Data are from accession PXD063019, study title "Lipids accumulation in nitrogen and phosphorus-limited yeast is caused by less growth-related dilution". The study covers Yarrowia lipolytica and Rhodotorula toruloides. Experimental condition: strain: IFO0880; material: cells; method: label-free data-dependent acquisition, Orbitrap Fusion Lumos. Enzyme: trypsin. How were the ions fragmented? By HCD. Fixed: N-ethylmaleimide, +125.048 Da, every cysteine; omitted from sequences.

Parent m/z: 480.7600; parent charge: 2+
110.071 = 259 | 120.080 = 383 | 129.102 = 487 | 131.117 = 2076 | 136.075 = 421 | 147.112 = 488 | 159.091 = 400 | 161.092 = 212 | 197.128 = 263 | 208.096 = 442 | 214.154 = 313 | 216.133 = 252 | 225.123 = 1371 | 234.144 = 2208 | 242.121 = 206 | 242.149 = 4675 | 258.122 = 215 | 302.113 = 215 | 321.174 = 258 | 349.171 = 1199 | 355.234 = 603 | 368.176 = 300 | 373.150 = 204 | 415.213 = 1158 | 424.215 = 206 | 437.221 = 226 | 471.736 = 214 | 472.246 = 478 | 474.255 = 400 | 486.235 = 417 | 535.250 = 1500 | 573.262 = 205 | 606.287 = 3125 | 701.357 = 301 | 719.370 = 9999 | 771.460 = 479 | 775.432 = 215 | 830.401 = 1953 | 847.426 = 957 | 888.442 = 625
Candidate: LQLAWDSK (high, 99%)
Mods: none; Monoisotopic mass: 959.5076 Da; Error: -2.3 ppm; Measured neutral mass: 959.505 Da; Residues the ladder does not order: none
Peak identities: 147.112 (y1), 234.144 (y2), 349.171 (y3), 535.250 (y4), 606.287 (y5), 719.370 (y6), 847.426 (y7), 424.215 (y7++), 242.149 (b2), 355.234 (b3), 129.102 (y1-H2O), 216.133 (y2-H2O), 701.357 (y6-H2O), 830.401 (y7-NH3), 415.213 (y7-H2O++), 225.123 (b2-NH3), 214.154 (a2), 472.246 (precursor-NH3++), 258.122 (AW internal), 302.113 (WD internal), 373.150 (AWD internal), 486.235 (LAWD internal), 159.091 (imm W)